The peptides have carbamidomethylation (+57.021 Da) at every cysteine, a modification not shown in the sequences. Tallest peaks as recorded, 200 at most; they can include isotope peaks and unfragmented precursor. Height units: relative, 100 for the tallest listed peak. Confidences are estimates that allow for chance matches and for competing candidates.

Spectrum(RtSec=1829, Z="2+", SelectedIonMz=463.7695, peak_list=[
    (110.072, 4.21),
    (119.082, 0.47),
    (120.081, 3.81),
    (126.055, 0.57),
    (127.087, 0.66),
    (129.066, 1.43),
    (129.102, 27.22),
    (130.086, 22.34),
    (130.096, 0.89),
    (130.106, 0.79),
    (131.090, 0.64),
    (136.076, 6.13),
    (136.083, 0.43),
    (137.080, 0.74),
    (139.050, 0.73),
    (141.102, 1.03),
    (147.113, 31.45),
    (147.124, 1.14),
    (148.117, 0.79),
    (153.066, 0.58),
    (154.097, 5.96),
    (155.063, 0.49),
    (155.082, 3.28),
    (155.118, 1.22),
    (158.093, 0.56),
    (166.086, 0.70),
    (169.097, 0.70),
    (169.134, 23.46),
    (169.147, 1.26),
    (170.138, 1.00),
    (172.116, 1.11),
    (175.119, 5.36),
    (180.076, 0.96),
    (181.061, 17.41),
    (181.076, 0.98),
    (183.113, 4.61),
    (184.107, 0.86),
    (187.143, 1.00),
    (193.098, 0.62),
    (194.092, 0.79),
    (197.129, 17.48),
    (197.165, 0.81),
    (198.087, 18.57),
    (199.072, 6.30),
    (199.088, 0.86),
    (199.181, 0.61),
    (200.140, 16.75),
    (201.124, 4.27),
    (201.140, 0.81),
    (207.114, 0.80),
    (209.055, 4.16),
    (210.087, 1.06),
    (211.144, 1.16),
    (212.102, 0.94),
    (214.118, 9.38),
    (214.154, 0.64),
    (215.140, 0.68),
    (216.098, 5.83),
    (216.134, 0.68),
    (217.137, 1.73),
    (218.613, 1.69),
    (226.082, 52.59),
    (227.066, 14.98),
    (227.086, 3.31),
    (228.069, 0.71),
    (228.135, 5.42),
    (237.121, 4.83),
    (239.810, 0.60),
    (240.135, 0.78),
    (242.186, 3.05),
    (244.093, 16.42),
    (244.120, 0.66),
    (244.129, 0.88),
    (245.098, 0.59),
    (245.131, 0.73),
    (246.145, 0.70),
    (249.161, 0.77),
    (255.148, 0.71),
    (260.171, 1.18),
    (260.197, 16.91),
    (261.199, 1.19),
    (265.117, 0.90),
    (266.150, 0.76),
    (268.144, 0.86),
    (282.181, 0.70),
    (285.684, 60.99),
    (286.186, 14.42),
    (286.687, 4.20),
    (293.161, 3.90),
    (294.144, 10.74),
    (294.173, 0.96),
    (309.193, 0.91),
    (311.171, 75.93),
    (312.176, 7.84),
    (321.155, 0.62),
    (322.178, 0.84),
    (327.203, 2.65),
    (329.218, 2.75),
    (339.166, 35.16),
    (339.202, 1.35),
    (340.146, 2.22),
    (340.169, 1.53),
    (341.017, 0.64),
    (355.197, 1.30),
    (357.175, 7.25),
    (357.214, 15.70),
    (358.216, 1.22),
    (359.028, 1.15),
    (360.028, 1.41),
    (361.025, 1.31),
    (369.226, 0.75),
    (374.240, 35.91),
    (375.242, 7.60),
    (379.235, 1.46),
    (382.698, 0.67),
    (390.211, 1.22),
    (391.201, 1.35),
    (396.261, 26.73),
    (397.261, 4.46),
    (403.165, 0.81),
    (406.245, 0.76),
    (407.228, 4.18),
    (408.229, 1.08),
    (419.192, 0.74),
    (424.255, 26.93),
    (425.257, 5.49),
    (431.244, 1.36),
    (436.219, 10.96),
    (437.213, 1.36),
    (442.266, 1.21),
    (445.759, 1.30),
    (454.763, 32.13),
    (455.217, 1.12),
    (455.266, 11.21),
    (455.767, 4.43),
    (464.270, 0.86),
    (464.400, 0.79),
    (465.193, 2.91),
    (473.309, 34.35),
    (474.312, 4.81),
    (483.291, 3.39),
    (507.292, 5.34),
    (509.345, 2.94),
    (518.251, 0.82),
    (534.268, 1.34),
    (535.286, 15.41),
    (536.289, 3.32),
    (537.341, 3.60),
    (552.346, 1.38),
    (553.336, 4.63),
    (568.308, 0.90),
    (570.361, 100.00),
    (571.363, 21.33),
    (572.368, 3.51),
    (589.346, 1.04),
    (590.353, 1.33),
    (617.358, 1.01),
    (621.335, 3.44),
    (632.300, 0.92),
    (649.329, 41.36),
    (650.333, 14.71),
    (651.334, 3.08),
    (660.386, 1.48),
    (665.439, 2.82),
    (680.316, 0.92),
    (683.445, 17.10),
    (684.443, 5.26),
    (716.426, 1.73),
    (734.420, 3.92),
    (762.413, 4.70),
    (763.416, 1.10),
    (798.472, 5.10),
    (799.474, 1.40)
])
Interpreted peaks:
147.113: y1+ +K
260.197: y2+ +I
374.240: y3+ +N
473.309: y4+ +V
570.361: y5+ +P
285.684: y5++
683.445: y6+ +L
798.472: y7+ +D
244.093: b2+ +QD
357.175: b3+ +L
129.102: y1-H2O+
130.086: y1-NH3+
242.186: y2-H2O+
357.214: y3-NH3+
553.336: y5-NH3+
226.082: b2-H2O+
227.066: b2-NH3+
339.166: b3-H2O+
340.146: b3-NH3+
436.219: b4-H2O+
535.286: b5-H2O+
649.329: b6-H2O+
762.413: b7-H2O+
216.098: a2+
454.763: p-H2O++
169.134: int(PV-CO)
197.129: int(PV)
200.140: int(NI-CO)
211.144: int(LP)
214.118: int(VN)
228.135: int(NI)
311.171: int(PVN)
327.203: int(VNI)
424.255: int(LPVN)
130.106: y1-H2O+ isotope
131.090: y1-NH3+ isotope
148.117: y1+ isotope
170.138: int(PV-CO) isotope
201.140: int(NI-CO) isotope
227.086: b2-H2O+ isotope
228.069: b2-NH3+ isotope
245.098: b2+ isotope
261.199: y2+ isotope
286.186: y5++ isotope
286.687: y5++ 2nd isotope
312.176: int(PVN) isotope
340.169: b3-H2O+ isotope
358.216: y3-NH3+ isotope
375.242: y3+ isotope
425.257: int(LPVN) isotope
455.266: p-H2O++ isotope
455.767: p-H2O++ 2nd isotope
474.312: y4+ isotope
536.289: b5-H2O+ isotope
571.363: y5+ isotope
572.368: y5+ 2nd isotope
650.333: b6-H2O+ isotope
651.334: b6-H2O+ 2nd isotope
684.443: y6+ isotope
763.416: b7-H2O+ isotope
799.474: y7+ isotope
Call: QDLPVNIK
Posterior probability: 99%
Other candidates: nothing close
Mods: none | Theoretical neutral mass: 925.5233 Da | Explained intensity: 79% | Backbone bonds with an ion: 7 of 7 | From protein: Beta-Ala-His dipeptidase (CNDP1, Q96KN2) | Protein's organism: Homo sapiens | Observed mass: 925.524 Da | Stretches of unproven order: none

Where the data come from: The sample material stems from Homo sapiens. Peptides were fragmented with HCD.